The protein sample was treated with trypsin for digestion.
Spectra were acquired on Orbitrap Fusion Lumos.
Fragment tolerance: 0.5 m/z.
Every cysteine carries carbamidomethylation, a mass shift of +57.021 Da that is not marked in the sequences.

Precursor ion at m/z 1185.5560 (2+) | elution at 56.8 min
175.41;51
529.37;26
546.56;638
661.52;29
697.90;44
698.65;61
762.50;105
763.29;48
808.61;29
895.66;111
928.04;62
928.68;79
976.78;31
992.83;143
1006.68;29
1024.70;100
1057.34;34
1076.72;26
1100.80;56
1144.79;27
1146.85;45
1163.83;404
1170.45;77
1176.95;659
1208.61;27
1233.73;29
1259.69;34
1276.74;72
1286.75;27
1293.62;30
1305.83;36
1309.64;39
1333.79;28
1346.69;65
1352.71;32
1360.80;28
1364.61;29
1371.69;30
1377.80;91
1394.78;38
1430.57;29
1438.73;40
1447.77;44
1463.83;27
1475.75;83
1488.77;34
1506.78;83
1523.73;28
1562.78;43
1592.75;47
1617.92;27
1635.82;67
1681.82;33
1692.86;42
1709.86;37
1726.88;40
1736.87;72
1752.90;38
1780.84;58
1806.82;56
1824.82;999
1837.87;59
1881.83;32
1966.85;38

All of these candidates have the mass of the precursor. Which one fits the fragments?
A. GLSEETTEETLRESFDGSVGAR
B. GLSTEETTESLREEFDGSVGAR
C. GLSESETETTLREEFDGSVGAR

GLSEETTEETLRESFDGSVGAR, labeled A. b and y ions that find a matching peak: 22 for A, 11 for B and 11 for C.

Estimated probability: 0.99
Marked peaks: 175.41 is y1, 546.56 is y6, 661.52 is y7, 808.61 is y8, 895.66 is y9, 1024.70 is y10, 1394.78 is y13, 762.50 is y14++, 992.83 is y18++, 1057.34 is y19++, 1100.80 is y20++, 976.78 is b9, 1346.69 is b12, 1475.75 is b13, 1562.78 is b14, 1709.86 is b15, 1824.82 is b16, 529.37 is y6-NH3, 1006.68 is y10-H2O, 1163.83 is y11-NH3, 1276.74 is y12-NH3, 1377.80 is y13-NH3, 1506.78 is y14-NH3, 1635.82 is y15-NH3, 1736.87 is y16-NH3, 1692.86 is b15-NH3, 1176.95 is precursor-H2O++